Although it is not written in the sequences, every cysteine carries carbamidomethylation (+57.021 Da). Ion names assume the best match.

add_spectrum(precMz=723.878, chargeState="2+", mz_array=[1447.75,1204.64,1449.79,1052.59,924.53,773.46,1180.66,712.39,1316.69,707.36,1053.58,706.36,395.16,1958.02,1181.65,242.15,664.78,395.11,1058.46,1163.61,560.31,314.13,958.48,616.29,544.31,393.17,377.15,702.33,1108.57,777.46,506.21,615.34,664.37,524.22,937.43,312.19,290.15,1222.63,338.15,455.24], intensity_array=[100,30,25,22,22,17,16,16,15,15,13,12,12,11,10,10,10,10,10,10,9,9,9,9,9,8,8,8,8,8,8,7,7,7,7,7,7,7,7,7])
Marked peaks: 664.37 y5; 777.46 y6; 924.53 y7; 1052.59 y8; 1180.66 y9; 395.16 b3; 1163.61 y9-NH3
First choice: EHQQFITFLQR
Match probability: 99%
PTMs: none
Molecular formula: C66H99N19O18
Theoretical neutral mass: 1445.7415 Da
Explained intensity: 18%
Backbone bonds with an ion: 5 of 10
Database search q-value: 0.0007
Protein match: Glycerol-3-phosphate acyltransferase 1, mitochondrial (Gpam, Q61586)
Location: 712-722
Species: Mus musculus
Measured neutral mass: 1445.741 Da
Order not fixed by the main ion series: E1-H2, T7-R11

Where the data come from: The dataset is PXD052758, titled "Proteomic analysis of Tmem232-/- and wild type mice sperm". The analysed material came from Mus musculus. Experimental condition: material: sperm from caudal epididymis; time: 8 weeks old; multiplexed genotypes: Tmem232 knockout and wild type. Digested with trypsin. MS instrument: timsTOF Pro. The software merged each recognised isotope cluster into one peak at charge 1.